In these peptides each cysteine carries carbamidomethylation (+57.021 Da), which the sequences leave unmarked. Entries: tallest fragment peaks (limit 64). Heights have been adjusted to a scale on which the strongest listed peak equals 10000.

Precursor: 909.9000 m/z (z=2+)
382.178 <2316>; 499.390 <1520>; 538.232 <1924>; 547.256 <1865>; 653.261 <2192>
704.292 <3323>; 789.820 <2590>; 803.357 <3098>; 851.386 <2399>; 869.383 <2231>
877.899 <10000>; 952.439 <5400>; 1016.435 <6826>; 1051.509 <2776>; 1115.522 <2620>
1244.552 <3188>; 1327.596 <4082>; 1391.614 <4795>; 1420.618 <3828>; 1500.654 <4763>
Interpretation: PGTGDFEVTYVDDTM[+15.9949]R (very likely)
PTMs: oxidation on M15
Chemical formula: C77H115N19O30S
Precursor error: +4.2 ppm
Backbone bonds with an ion: 6 of 15
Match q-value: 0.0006
Observed mass: 1817.785 Da
Cleavage: one end was not made by the enzyme
Fragment matches: 538.232 y_4, 653.261 y_5, 704.292 b_7, 803.357 b_8, 877.899 prec-CH4SO++, 952.439 y_8-CH4SO, 1016.435 y_8, 1051.509 y_9-CH4SO, 1115.522 y_9, 1244.552 y_10, 1391.614 y_11

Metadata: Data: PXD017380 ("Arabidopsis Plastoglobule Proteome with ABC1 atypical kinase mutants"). Taxon: Arabidopsis thaliana. Conditions of this sample: strain: Col-0; time: 2.5 weeks growth; medium: soil, 16 hour photoperiod. Digestion of the proteins employed trypsin. The peptides were measured on Q Exactive.